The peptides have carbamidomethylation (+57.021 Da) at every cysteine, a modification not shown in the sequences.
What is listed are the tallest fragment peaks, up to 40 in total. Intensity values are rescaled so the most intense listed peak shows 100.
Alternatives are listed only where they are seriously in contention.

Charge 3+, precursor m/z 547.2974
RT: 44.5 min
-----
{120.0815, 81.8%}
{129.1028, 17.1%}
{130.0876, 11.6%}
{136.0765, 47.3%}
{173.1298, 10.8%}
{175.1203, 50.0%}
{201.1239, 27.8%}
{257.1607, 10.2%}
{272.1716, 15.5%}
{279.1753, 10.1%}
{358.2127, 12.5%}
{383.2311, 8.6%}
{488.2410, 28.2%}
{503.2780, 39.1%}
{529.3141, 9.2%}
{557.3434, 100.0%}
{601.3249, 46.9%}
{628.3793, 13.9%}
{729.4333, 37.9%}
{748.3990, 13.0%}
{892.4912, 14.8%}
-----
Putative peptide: HHVNIFYTAPTALR
Assignment confidence: 99%
Molecular formula: C76H114N22O19 | Monoisotopic mass: 1638.8631 Da | Precursor mass error: +4.5 ppm | Matched intensity: 75% | Bond coverage: 7 of 13 | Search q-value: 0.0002 | From protein: Acetyl-coenzyme A synthetase (acsA, Q57B76) | Taxon: Brucella abortus | Observed mass: 1638.870 Da
Fragment ions: 120.0815 Imm-F, 136.0765 Imm-Y, 175.1203 y1, 279.1753 y5²⁺, 383.2311 int(PTAL), 488.2410 b4, 557.3434 y5, 601.3249 b5, 628.3793 y6, 729.4333 y7, 748.3990 b6, 892.4912 y8

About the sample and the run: Source organism: Brucella abortus. Cleaved with trypsin. Which instrument? Q Exactive.